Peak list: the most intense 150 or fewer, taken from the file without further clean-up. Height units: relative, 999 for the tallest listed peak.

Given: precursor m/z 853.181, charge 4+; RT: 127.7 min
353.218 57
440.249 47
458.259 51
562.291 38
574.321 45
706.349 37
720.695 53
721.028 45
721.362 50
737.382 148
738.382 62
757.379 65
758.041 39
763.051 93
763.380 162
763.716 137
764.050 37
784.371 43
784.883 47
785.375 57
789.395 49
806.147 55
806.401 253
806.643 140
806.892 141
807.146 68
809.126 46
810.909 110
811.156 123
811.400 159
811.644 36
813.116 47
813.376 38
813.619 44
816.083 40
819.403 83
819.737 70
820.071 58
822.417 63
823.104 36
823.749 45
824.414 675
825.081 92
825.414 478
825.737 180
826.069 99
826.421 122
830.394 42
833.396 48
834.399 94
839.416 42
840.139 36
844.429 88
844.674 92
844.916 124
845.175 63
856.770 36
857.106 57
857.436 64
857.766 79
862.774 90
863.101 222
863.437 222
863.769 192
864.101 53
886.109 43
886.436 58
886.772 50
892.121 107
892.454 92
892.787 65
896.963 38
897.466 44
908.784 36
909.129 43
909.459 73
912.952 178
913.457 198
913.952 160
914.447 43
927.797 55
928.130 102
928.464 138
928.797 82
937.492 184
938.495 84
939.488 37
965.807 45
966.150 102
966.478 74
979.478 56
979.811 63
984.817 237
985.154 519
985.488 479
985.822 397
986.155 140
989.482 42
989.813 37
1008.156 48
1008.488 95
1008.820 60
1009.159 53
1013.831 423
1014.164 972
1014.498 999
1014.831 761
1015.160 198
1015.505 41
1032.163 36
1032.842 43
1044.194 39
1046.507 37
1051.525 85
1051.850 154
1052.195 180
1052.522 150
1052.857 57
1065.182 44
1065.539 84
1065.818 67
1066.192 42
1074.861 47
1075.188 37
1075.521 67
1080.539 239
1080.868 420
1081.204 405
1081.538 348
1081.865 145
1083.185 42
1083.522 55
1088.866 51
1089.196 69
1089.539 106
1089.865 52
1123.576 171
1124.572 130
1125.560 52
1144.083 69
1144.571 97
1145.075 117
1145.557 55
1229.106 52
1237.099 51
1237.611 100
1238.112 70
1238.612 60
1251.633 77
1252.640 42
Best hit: GLSISGNGPC(cam)LGFRKPEQPYQWLSYQEVAK 99%
PTMs: carbamidomethylation on C10; Formula: C154H233N41O45S; Calculated mass: 3408.6925 Da; Bonds covered: 14 of 29; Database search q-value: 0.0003; Protein: Long-chain-fatty-acid--CoA ligase 6 (Acsl6, Q91WC3); Measured neutral mass: 3408.695 Da; Order not shown by the fragments: G1-L2, P9-C10, L11-Y20, Q26-K30
Fragment ions: [(574.32, "y5"), (737.38, "y6"), (824.41, "y7"), (937.49, "y8"), (1123.58, "y9"), (562.29, "y9++"), (1251.63, "y10"), (823.10, "y20+++"), (908.78, "y22+++"), (927.80, "y23+++"), (965.81, "y24+++"), (984.82, "y25+++"), (1013.83, "y26+++"), (1051.53, "y27+++"), (1080.54, "y28+++"), (458.26, "b5"), (1144.08, "b21++"), (763.05, "b21+++"), (1237.10, "b22++"), (825.08, "b22+++"), (862.77, "b23+++"), (806.40, "y7-H2O"), (811.40, "y13-H2O++"), (353.22, "b4-H2O"), (440.25, "b5-H2O"), (738.38, "y6 iso1"), (763.38, "b21+++ iso1"), (763.72, "b21+++ iso2"), (764.05, "b21+++ iso3"), (825.41, "y7 iso1"), (826.42, "y7 iso2"), (863.10, "b23+++ iso1"), (863.44, "b23+++ iso2"), (863.77, "b23+++ iso3"), (928.13, "y23+++ iso1"), (928.46, "y23+++ iso2"), (928.80, "y23+++ iso3"), (938.50, "y8 iso1"), (985.15, "y25+++ iso1"), (985.49, "y25+++ iso2"), (985.82, "y25+++ iso3"), (1014.16, "y26+++ iso1"), (1014.50, "y26+++ iso2"), (1014.83, "y26+++ iso3"), (1051.85, "y27+++ iso1"), (1080.87, "y28+++ iso1"), (1081.20, "y28+++ iso2"), (1081.54, "y28+++ iso3"), (1124.57, "y9 iso1"), (1237.61, "b22++ iso1"), (1238.11, "b22++ iso2"), (1238.61, "b22++ iso3"), (1252.64, "y10 iso1")]

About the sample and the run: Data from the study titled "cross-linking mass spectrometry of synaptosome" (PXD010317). Sample source (organism): Mus musculus. Recorded for this sample: run type: fraction series; strain: C57BL/6; material: hippocampus; extract: synaptosome fraction; treatment: DSSO cross-linking; fraction: SCX fraction 17. Cleavage enzyme: trypsin. The instrument was LTQ Orbitrap Elite, and the fragmentation method was CID.